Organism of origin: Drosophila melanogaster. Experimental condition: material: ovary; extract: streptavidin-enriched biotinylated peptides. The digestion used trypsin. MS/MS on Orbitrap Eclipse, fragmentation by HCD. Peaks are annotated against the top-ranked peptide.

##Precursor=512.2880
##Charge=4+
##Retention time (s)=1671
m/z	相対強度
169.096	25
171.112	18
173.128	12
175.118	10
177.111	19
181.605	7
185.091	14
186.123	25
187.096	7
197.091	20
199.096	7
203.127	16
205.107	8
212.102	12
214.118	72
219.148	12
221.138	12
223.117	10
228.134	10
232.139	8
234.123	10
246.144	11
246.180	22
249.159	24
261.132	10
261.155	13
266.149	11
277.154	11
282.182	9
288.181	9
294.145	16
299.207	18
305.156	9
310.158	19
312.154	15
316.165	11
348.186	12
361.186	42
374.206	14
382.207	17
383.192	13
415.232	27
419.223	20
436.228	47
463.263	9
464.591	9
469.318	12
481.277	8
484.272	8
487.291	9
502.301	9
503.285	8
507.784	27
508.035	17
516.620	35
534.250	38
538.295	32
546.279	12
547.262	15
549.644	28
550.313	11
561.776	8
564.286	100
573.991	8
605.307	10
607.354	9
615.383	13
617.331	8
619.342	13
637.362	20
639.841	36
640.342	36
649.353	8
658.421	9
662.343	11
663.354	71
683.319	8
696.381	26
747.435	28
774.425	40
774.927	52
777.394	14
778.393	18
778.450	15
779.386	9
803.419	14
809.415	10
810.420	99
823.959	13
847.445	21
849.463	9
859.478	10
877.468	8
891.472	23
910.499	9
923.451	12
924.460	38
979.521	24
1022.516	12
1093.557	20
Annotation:
- 774.927: y15++ 13C
- 361.186: internal-VNF
- 774.425: y15++
- 534.250: y6
- 640.342: y12++ 13C
- 639.841: y12++
- 516.620: y15+++
- 538.295: b6-H2O
- 549.644: y16+++
- 507.784: precursor-H2O++++
- 696.381: y13++
- 186.123: y2-H2O
- 419.223: y5
- 1093.557: y11
- 637.362: b7-H2O
- 382.207: b4-H2O
- 508.035: precursor-NH3++++
- 312.154: b3-NH3
- 823.959: y16++
- 261.155: y3
- 383.192: b4-NH3
- 212.102: b2-H2O
- 923.451: y9
- 1022.516: y10
- 348.186: y4
- 662.343: y7
- 228.134: internal-AVG
- 809.415: y8
- 859.478: y17++
- 464.591: y13+++
- 481.277: b5-H2O
Suggested sequence: QTVAVGVIK[Carbamidomethyl]AVNFKDASGGK, probability 0.90
Molecular formula: C90H152N26O28
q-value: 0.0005
Source protein: Elongation factor 1-alpha 1 (eEF1alpha1, P08736)
Neutral mass: 2045.123 Da